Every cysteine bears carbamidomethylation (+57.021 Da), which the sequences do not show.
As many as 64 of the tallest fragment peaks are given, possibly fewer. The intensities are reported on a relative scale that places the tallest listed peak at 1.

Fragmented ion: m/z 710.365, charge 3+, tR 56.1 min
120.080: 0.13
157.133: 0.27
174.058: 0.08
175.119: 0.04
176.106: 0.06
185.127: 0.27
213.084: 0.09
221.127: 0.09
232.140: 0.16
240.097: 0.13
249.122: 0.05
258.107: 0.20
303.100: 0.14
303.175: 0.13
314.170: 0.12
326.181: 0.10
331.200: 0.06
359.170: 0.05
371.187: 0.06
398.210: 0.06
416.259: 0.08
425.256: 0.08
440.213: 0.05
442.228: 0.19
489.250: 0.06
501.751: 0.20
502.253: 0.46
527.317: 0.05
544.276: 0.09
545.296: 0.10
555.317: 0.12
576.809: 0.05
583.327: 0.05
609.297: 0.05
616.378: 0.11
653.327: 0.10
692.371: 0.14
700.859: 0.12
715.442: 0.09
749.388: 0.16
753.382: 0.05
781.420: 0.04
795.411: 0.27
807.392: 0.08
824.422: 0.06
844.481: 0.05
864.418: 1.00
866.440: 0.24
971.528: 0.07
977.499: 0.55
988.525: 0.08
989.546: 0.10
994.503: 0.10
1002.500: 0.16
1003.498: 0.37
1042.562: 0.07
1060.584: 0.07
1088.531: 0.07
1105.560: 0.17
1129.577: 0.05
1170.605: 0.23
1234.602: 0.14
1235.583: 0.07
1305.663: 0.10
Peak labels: [(583.327, "y4"), (795.411, "y6"), (398.210, "y6(2+)"), (866.440, "y7"), (994.503, "y8"), (1305.663, "y11"), (653.327, "y11(2+)"), (326.181, "b3"), (425.256, "b4"), (753.382, "b7"), (824.422, "b8"), (977.499, "y8-NH3"), (489.250, "y8-NH3(2+)"), (807.392, "b8-NH3"), (314.170, "int(VDV)"), (440.213, "int(PDVQ)")]
First choice: GPK[Carbamyl]VDVNAPDVQAPDWHLK 30% or [Carbamyl]-GPKVDVNAPDVQAPDWHLK 5%
Measured neutral mass: 2128.073 Da

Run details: The sample analysed here came from Homo sapiens. Recorded for this sample: material: colon biopsy tissue; clinical group: severe ulcerative colitis; treatment: none (no infliximab history). The digest was prepared with trypsin. Data were collected with HCD fragmentation on Orbitrap Exploris 480.